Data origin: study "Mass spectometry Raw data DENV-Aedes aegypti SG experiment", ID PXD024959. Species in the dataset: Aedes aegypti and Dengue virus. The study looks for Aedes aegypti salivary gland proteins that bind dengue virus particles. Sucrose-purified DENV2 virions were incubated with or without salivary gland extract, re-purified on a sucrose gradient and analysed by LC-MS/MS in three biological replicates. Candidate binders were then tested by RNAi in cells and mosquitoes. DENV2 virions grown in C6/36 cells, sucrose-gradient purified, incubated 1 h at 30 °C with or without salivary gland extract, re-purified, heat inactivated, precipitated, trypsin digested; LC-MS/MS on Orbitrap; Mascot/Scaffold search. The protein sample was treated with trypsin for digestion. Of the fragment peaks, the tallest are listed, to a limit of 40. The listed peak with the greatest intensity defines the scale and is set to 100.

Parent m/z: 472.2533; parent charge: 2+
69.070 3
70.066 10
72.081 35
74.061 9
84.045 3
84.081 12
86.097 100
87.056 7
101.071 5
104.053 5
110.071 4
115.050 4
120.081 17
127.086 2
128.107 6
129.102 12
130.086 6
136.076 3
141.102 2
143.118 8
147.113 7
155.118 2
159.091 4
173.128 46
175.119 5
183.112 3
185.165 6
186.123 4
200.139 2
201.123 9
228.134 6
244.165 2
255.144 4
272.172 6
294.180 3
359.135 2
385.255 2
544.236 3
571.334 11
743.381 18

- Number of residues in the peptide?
  Residue count: 8.

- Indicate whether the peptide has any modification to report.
  No modifications to list.

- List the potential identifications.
  TVGDWIPR (99%)

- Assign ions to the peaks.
  70.066 → immonium P
72.081 → immonium V
74.061 → a1
86.097 → immonium L/I
159.091 → immonium W
173.128 → a2
175.119 → y1
183.112 → b2-H2O
201.123 → b2
255.144 → y2-NH3
272.172 → y2
359.135 → GDW internal
385.255 → y3
571.334 → y4
743.381 → y6

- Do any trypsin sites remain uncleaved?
  None were missed.

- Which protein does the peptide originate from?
  Alpha-1,3/1,6-mannosyltransferase ALG2 (AaeL_AAEL012034, Q16NB8, Aedes aegypti), residues 59 to 66 (other genes whose proteins hold it: 1).

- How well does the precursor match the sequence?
  Referenced to the computed m/z of 472.2534, the error is -0.3 ppm.

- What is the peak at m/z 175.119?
  The annotation at m/z 175.119 is y1, which stands for the last residue (R), charge 1+.